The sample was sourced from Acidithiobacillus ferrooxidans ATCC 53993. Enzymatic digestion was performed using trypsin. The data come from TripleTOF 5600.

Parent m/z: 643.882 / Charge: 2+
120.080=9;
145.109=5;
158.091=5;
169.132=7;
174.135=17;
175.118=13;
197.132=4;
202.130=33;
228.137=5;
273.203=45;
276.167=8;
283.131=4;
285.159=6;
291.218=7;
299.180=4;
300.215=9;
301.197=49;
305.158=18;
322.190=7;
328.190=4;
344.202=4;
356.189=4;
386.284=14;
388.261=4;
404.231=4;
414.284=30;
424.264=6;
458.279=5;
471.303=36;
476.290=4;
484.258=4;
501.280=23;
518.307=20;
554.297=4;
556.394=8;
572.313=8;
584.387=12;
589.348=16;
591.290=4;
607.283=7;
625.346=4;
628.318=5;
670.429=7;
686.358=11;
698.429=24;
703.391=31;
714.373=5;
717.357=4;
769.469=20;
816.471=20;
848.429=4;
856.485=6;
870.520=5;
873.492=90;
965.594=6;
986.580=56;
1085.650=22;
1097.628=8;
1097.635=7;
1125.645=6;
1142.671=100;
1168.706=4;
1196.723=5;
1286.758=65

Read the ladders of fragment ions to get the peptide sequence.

A precursor at m/z 643.882 with charge 2+ means a neutral mass of 1285.749 Da.

y ions read from the C-terminal end; the starting point is water plus a proton (19.018):
y1 175.118: +156.100 = R
y2 322.190: +147.072 = F
y4 518.307: +196.117 = a gap consistent with P + V
y5 589.348: +71.041 = A
y6 703.391: +114.043 = N
y7 816.471: +113.080 = L/I
y8 873.492: +57.021 = G
y9 986.580: +113.088 = L/I
y10 1085.650: +99.070 = V
Taking the last y ion from MH+ leaves 201.11 = G with the terminal +144.10

We read the b series from the N-terminus, starting from a proton (1.007):
b1 202.130: +201.123 = G with the terminal +144.10
b2 301.197: +99.067 = V
b3 414.284: +113.087 = L/I
b4 471.303: +57.019 = G
b5 584.387: +113.084 = L/I
b6 698.429: +114.042 = N
b7 769.469: +71.040 = A
b9 965.594: +196.125 = a gap consistent with P + V
The whole peptide (MH+ - H2O) lies 303.15 above the last b ion, matching a gap consistent with F + R, or M(+15.99) + R

These singly charged ions give only part of the sequence: [iTRAQ4plex]-GVLGLNA<196.125>FR. Leu and Ile weigh the same, so both are written L.

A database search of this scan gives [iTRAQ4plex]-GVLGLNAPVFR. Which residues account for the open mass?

196.125 Da is PV, whose residues add up to 196.121.
The whole peptide comes to 1285.763 Da, against 1285.749 measured.

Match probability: 0.99
Peaks accounted for:
m/z 120.080: F immonium
m/z 145.109: cleaved tag
m/z 158.091: y(1)-NH3+
m/z 174.135: a(1)+
m/z 175.118: y(1)+
m/z 202.130: b(1)+
m/z 273.203: a(2)+
m/z 301.197: b(2)+
m/z 305.158: y(2)-NH3+
m/z 322.190: y(2)+
m/z 356.189: internal GLNA
m/z 386.284: a(3)+
m/z 404.231: y(3)-NH3+
m/z 414.284: b(3)+
m/z 471.303: b(4)+
m/z 501.280: y(4)-NH3+
m/z 518.307: y(4)+
m/z 556.394: a(5)+
m/z 572.313: y(5)-NH3+
m/z 584.387: b(5)+
m/z 589.348: y(5)+
m/z 686.358: y(6)-NH3+
m/z 698.429: b(6)+
m/z 703.391: y(6)+
m/z 769.469: b(7)+
m/z 816.471: y(7)+
m/z 873.492: y(8)+
m/z 965.594: b(9)+
m/z 986.580: y(9)+
m/z 1085.650: y(10)+